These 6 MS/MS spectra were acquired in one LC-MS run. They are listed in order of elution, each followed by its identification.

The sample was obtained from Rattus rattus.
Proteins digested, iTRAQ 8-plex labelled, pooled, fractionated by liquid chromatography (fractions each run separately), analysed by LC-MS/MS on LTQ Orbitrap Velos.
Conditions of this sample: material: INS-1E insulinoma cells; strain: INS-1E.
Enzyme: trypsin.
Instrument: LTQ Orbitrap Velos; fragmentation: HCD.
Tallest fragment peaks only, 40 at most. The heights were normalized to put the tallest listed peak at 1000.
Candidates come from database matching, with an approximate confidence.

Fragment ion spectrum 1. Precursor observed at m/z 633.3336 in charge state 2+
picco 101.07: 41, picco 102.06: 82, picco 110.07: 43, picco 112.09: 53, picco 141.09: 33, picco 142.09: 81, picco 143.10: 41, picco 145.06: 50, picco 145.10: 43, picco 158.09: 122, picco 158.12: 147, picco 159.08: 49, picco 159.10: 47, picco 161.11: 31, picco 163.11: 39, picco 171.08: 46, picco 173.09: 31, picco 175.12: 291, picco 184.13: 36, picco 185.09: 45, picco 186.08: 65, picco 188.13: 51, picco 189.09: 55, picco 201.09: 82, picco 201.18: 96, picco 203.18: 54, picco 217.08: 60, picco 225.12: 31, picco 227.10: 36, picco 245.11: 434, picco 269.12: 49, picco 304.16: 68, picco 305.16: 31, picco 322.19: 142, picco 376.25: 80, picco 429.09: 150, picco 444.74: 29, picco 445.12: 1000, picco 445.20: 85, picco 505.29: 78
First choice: (+304.21)-AELQSEER
Reliability: 0.99
Modified residues: an iTRAQ 8-plex tag on the N-terminus | Observed mass: 1264.653 Da
Peak assignments: 175.12 y1 | 304.16 y2 | 376.25 b1 | 505.29 b2 | 158.09 y1-NH3 | 101.07 Q immonium | 102.06 E immonium | 112.09 R-NH3 immonium | 305.16 y2 M+1

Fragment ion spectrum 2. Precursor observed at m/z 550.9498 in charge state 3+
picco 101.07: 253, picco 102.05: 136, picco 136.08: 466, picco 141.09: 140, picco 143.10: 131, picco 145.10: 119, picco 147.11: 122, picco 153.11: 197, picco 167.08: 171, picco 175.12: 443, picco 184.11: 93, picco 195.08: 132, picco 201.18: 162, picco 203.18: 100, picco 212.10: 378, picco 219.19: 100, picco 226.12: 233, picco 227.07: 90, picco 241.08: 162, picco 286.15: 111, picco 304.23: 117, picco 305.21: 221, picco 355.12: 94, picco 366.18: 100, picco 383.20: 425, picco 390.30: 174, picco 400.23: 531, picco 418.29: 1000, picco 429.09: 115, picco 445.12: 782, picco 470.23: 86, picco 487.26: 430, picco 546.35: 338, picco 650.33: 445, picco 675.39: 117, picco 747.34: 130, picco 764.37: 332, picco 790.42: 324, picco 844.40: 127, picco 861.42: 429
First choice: (+304.21)-LQEDPNYSPQR
Reliability: 0.99
Modified residues: an iTRAQ 8-plex tag on the N-terminus | Observed mass: 1649.828 Da
Peak assignments: 175.12 y1 | 400.23 y3 | 487.26 y4 | 650.33 y5 | 764.37 y6 | 861.42 y7 | 418.29 b1 | 546.35 b2 | 675.39 b3 | 790.42 b4 | 286.15 y2-NH3 | 383.20 y3-NH3 | 470.23 y4-NH3 | 747.34 y6-NH3 | 844.40 y7-NH3 | 390.30 a1 | 184.11 internal-PN-CO | 212.10 internal-PN | 226.12 internal-PQ | 101.07 Q immonium | 102.05 E immonium | 136.08 Y immonium | 305.21 whole tag

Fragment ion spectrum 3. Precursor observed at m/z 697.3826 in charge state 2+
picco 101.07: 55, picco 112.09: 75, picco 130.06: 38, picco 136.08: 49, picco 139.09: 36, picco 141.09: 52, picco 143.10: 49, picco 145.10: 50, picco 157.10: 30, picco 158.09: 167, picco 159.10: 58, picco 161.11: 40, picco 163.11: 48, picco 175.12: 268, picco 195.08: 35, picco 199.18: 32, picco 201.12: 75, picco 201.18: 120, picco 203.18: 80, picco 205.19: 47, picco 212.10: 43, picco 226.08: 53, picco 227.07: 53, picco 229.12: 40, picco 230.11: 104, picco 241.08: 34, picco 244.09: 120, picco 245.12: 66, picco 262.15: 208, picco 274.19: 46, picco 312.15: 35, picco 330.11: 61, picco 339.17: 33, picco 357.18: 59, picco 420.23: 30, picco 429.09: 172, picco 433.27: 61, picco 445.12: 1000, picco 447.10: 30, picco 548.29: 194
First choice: (+304.21)-QDILTQESR
Reliability: 0.99
Modified residues: an iTRAQ 8-plex tag on the N-terminus | Observed mass: 1392.751 Da
Peak assignments: 175.12 y1 | 262.15 y2 | 433.27 b1 | 548.29 b2 | 158.09 y1-NH3 | 245.12 y2-NH3 | 101.07 Q immonium | 112.09 R-NH3 immonium

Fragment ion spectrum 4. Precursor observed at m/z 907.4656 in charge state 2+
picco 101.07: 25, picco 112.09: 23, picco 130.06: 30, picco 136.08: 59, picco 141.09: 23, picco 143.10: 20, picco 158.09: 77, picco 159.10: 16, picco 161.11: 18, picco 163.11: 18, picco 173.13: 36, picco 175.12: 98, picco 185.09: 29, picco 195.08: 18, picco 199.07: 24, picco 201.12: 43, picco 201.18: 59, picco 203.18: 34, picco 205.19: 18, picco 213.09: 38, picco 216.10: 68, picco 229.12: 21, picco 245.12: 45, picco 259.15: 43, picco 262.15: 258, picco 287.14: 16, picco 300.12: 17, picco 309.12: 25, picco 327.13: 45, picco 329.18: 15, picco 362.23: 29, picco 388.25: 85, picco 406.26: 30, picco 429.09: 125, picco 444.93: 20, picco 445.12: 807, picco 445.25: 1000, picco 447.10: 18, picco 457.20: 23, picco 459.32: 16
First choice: (+304.21)-TVESQLYTNPDSR
Reliability: 0.90
Modified residues: an iTRAQ 8-plex tag on the N-terminus | Observed mass: 1812.917 Da
Peak assignments: 175.12 y1 | 262.15 y2 | 406.26 b1 | 158.09 y1-NH3 | 245.12 y2-NH3 | 457.20 y4-NH3 | 101.07 Q immonium | 112.09 R-NH3 immonium | 136.08 Y immonium

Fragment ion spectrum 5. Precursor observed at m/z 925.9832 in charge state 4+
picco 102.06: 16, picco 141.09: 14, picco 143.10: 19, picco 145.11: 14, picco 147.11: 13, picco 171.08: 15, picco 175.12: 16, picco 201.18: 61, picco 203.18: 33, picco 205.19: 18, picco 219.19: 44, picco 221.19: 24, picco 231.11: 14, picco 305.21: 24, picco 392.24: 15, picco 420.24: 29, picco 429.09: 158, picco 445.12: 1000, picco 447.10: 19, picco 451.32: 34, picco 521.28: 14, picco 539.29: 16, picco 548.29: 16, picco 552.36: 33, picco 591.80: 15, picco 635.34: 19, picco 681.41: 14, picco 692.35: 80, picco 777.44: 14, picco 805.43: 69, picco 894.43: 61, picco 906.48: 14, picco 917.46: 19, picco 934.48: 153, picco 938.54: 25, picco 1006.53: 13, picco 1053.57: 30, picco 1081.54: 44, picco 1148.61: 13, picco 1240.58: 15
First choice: (+304.21)-SENGLEFTSSGSANTETTK(+304.21)VNGSLETK(+304.21)
Reliability: 0.90
Modified residues: an iTRAQ 8-plex tag on the N-terminus, an iTRAQ 8-plex tag on K19 and an iTRAQ 8-plex tag on K27 | Observed mass: 3699.904 Da
Peak assignments: 451.32 y1 | 552.36 y2 | 681.41 y3 | 938.54 y6 | 392.24 b1 | 521.28 b2 | 635.34 b3 | 692.35 b4 | 805.43 b5 | 934.48 b6 | 1081.54 b7 | 917.46 b6-NH3 | 777.44 a5 | 906.48 a6 | 102.06 E immonium | 305.21 whole tag

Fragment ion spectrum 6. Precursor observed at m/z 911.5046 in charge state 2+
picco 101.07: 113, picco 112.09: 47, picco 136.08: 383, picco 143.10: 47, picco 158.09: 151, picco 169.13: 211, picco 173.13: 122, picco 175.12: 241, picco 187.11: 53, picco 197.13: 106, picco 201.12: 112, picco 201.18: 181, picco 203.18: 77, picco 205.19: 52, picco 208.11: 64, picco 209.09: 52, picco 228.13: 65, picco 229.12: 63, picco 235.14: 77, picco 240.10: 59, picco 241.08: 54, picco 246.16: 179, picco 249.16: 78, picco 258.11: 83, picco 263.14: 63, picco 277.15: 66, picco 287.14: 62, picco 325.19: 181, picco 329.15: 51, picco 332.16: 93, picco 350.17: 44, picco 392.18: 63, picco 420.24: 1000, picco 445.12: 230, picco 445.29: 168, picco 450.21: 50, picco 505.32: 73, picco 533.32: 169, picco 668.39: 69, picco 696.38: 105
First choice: (+304.21)-DLYVSIQPVQEAR
Reliability: 0.90
Modified residues: an iTRAQ 8-plex tag on the N-terminus | Observed mass: 1820.995 Da
Peak assignments: 175.12 y1 | 246.16 y2 | 420.24 b1 | 533.32 b2 | 696.38 b3 | 158.09 y1-NH3 | 505.32 a2 | 668.39 a3 | 169.13 internal-PV-CO | 173.13 internal-SI-CO | 187.11 internal-VS | 197.13 internal-PV | 201.12 internal-SI | 228.13 internal-VQ | 235.14 internal-YV-CO | 240.10 internal-QE-H2O | 249.16 internal-LY-CO | 258.11 internal-QE | 263.14 internal-YV | 277.15 internal-LY | 325.19 internal-QPV | 329.15 internal-QEA | 332.16 internal-YVS-H2O | 350.17 internal-YVS | 101.07 Q immonium | 112.09 R-NH3 immonium | 136.08 Y immonium